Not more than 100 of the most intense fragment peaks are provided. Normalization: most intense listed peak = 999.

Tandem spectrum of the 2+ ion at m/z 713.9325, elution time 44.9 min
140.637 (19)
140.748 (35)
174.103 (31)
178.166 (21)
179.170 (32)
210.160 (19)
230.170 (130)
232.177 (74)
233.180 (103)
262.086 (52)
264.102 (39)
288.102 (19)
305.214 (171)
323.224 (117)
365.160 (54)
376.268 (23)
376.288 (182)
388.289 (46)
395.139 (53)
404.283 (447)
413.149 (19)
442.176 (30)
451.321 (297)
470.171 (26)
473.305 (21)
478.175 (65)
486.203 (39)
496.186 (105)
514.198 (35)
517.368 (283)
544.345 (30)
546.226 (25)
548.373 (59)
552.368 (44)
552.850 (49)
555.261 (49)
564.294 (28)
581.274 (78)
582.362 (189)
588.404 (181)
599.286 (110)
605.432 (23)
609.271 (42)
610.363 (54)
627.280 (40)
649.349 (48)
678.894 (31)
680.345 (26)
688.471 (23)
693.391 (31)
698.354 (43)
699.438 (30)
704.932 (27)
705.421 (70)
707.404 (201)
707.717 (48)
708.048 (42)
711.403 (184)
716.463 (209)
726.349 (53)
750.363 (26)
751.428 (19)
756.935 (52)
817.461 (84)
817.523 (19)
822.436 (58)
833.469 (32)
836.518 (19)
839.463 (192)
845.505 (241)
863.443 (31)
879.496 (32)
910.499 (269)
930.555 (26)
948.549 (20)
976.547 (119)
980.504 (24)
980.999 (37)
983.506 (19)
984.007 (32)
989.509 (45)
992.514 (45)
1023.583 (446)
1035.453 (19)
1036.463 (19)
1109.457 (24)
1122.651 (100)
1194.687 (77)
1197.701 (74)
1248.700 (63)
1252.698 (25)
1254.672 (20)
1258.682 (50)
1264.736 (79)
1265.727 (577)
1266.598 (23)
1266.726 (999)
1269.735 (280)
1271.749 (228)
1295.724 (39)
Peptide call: [TMTpro]-VLAQEMK[TMTpro]
ID confidence: 99%
Chemical formula: C51[13C]14H113N11[15N]4O17S
Calculated mass: 1425.8511 Da
Precursor mass error: -0.4 ppm
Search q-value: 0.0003
Protein: N-alpha-acetyltransferase 16, NatA auxiliary subunit (Naa16, Q9DBB4)
Organism: Mus musculus
Precursor neutral mass: 1425.850 Da
Order taken from the database: none
Matched peaks: {"tag ion": 305.214, "a1": 376.288, "b1": 404.283, "y1": 451.321, "b2": 517.368, "y2": 582.362, "b3": 588.404, "a4": 688.471, "y3-H2O": 693.391, "b4-NH3": 699.438, "prec-H2O 2+": 704.932, "prec-NH3 2+": 705.421, "y3": 711.403, "b4": 716.463, "y4-NH3": 822.436, "y4": 839.463, "b5": 845.505, "y5": 910.499, "a6": 948.549, "b6": 976.547, "y6": 1023.583}

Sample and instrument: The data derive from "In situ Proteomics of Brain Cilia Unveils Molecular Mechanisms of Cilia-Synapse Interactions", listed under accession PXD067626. This one is from Mus musculus. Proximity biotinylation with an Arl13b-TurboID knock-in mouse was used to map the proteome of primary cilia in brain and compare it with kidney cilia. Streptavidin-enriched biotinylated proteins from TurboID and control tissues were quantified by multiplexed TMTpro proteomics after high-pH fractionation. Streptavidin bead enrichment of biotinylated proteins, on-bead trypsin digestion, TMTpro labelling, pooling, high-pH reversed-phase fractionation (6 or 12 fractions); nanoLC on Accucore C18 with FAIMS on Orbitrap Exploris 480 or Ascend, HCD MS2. Sample conditions: extract: streptavidin-enriched biotinylated proteins; fraction: fraction 7. Protein cleavage by trypsin. The experiment used HCD for fragmentation.